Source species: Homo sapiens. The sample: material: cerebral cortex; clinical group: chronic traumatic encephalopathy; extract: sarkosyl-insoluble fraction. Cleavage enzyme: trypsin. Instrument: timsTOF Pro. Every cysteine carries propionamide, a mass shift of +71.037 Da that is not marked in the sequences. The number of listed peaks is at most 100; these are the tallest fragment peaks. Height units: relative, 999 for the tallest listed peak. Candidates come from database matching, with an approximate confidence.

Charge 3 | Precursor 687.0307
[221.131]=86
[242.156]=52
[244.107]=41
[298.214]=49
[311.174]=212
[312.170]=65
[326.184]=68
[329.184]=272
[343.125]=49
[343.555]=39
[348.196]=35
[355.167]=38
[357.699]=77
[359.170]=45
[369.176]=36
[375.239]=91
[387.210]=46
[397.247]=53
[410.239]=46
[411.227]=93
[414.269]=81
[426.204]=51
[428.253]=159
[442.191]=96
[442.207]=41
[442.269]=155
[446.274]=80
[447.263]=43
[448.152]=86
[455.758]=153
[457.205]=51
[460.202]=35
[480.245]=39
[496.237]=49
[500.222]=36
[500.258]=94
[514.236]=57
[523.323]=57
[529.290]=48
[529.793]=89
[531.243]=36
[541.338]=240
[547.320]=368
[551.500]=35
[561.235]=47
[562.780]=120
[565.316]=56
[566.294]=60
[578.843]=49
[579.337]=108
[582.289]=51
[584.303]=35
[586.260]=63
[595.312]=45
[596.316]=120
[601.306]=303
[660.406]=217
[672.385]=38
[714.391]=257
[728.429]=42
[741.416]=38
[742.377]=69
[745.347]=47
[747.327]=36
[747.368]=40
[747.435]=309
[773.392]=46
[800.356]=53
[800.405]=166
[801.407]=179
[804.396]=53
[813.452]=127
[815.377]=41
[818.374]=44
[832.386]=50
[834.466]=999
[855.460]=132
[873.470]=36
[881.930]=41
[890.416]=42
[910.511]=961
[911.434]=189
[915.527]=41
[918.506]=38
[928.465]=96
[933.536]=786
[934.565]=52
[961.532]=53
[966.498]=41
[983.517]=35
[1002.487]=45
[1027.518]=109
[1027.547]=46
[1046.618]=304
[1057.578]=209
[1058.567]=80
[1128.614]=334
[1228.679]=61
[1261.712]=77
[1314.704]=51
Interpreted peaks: y4 = 500.258; y5 = 601.306; y6 = 714.391; y6(2+) = 357.699; y7 = 813.452; y8 = 910.511; y8(2+) = 455.758; y9 = 1057.578; y9(2+) = 529.290; y10 = 1128.614; y12 = 1314.704; b3 = 298.214; b7 = 745.347; b8 = 832.386; b10 = 1002.487; y14-NH3(2+) = 742.377; a8 = 804.396; int. CSAD = 448.152
Likeliest peptide: LALCSADSVAFPVLTHSTR (high, 99%)
Modifications: only the fixed ones; Formula: C90H147N25O28S; Theoretical neutral mass: 2058.0568 Da; Error: +6.5 ppm; Intensity explained: 26%; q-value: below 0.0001; Source protein: GTPase-activating protein and VPS9 domain-containing protein 1 (GAPVD1, Q14C86); Location: 1126-1144; Taxon: Homo sapiens; Neutral mass: 2058.070 Da; Residues whose order the peaks leave open: L1-L3, C4-D7, H16-R19